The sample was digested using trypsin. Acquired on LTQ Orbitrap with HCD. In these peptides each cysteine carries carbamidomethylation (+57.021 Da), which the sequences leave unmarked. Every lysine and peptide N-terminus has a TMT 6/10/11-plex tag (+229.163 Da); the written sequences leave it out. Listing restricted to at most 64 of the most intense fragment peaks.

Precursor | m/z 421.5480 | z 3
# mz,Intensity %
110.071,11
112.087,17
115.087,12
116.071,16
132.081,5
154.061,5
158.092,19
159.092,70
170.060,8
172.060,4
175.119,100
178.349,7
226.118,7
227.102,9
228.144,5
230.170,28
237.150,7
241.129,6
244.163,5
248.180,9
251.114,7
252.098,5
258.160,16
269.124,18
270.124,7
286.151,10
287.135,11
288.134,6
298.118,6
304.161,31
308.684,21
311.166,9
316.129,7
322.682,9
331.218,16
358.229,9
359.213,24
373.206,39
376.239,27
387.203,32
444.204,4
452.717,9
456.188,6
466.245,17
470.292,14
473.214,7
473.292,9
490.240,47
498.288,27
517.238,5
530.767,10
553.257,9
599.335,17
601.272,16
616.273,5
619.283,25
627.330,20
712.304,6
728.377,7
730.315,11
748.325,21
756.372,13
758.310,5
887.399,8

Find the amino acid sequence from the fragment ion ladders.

For the precursor at m/z 421.5480 in charge state 3+, the neutral mass is 1261.622 Da.

y series read C-terminus first; origin at water plus a proton (19.018):
y1 175.119: +156.101 = R
y2 304.161: +129.042 = E
y3 490.240: +186.079 = W
y4 619.283: +129.043 = E
y5 748.325: +129.042 = E
Final y -> MH+: 514.30 = a mass that would fit E + R, or V + W, after taking off the terminal +229.16

That gives [514.30]EEWER; these steps do not settle the rest.

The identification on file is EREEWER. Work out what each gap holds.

514.30 = (tmt)-ER (calculated 514.307)
The peptide's calculated mass is 1261.625 Da.

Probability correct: 0.99
Identified fragments: 112.09 is Imm-R-NH3; 158.09 is y1-NH3; 159.09 is Imm-W; 175.12 is y1; 230.17 is whole tag; 258.16 is b2++; 286.15 is y2-H2O; 287.14 is y2-NH3; 288.13 is int(EW-CO); 298.12 is int(EW-H2O); 304.16 is y2; 316.13 is int(EW); 322.68 is b3++; 331.22 is a1; 359.21 is b1; 387.20 is b4++; 444.20 is y6-NH3++; 452.72 is y6++; 473.21 is y3-NH3; 490.24 is y3; 498.29 is b2-NH3; 601.27 is y4-H2O; 619.28 is y4; 627.33 is b3-NH3; 730.32 is y5-H2O; 748.33 is y5; 756.37 is b4-NH3; 887.40 is y6-NH3